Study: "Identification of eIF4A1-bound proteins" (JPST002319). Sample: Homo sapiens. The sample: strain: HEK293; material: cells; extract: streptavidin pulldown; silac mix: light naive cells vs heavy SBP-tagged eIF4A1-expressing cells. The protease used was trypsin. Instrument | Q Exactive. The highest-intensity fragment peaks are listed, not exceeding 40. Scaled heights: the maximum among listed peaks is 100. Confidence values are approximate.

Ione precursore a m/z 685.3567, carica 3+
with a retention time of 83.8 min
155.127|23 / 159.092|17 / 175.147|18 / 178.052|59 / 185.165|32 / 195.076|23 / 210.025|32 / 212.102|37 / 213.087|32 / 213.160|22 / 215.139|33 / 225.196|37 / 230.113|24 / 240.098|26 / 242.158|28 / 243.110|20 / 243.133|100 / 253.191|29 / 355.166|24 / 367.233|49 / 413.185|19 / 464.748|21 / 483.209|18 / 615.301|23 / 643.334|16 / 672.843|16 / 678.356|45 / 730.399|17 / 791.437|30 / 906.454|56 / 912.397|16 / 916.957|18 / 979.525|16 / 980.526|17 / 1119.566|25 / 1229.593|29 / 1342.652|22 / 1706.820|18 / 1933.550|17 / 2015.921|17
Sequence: QELEIVIGDEHISFTTSK(+8.01) [90%]
PTMs: a heavy SILAC label on K18 | Precursor mass error: +1.2 ppm | Intensity explained: 29% | Observed mass: 2053.048 Da | Order not shown by the fragments: Q1-V6, G8-E10, S13-T16
Explained peaks:
155.127|23 y1 / 159.092|17 unassigned / 175.147|18 unassigned / 178.052|59 unassigned / 185.165|32 unassigned / 195.076|23 unassigned / 210.025|32 unassigned / 212.102|37 unassigned / 213.087|32 unassigned / 213.160|22 unassigned / 215.139|33 unassigned / 225.196|37 unassigned / 230.113|24 a2 / 240.098|26 b2-H2O / 242.158|28 y2 / 243.110|20 unassigned / 243.133|100 unassigned / 253.191|29 unassigned / 355.166|24 unassigned / 367.233|49 unassigned / 413.185|19 unassigned / 464.748|21 y8++ / 483.209|18 b4-NH3 / 615.301|23 y11++ / 643.334|16 unassigned / 672.843|16 unassigned / 678.356|45 y6 / 730.399|17 unassigned / 791.437|30 y7 / 906.454|56 unassigned / 912.397|16 unassigned / 916.957|18 unassigned / 979.525|16 b9-H2O / 980.526|17 b9-H2O 13C / 1119.566|25 unassigned / 1229.593|29 y11 / 1342.652|22 y12 / 1706.820|18 unassigned / 1933.550|17 unassigned / 2015.921|17 unassigned